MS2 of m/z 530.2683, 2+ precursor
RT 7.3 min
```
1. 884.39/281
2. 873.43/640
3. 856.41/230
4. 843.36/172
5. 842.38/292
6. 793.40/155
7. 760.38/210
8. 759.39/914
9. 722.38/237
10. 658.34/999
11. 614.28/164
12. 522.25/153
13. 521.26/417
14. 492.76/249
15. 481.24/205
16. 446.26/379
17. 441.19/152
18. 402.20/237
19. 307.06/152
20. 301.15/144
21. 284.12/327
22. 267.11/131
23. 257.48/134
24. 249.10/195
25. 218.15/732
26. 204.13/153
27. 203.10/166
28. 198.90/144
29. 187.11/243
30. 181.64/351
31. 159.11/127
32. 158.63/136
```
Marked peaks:
y2 +AK: 218.15
y4 +VE: 446.26
y6 +PD: 658.34
y7 +T: 759.39
y8 +N: 873.43
b2 +K[Carboxymethyl]N: 301.15
b3 +T: 402.20
b5 +PD: 614.28
b7 +VE: 842.38
y8-NH3: 856.41
b2-NH3: 284.12
b4-H2O: 481.24
a1: 159.11
prec-H2O^2: 521.26
Top candidate: K[Carboxymethyl]NTPDVEAK, moderate, 75%

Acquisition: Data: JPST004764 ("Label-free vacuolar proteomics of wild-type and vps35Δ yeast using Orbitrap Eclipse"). The sample was taken from Saccharomyces cerevisiae. Vacuole isolation from stationary-phase cells; digestion with the Preomics iST kit; label-free DDA on an Orbitrap Eclipse with FAIMS (-45/-65 V); Proteome Discoverer search against UniProt yeast, 1% FDR. Experimental condition: strain: BY4741; material: isolated vacuoles; genotype: vps35 deletion; time: stationary phase. Cleaved with trypsin. Spectra were acquired by HCD fragmentation; the instrument was Orbitrap Eclipse.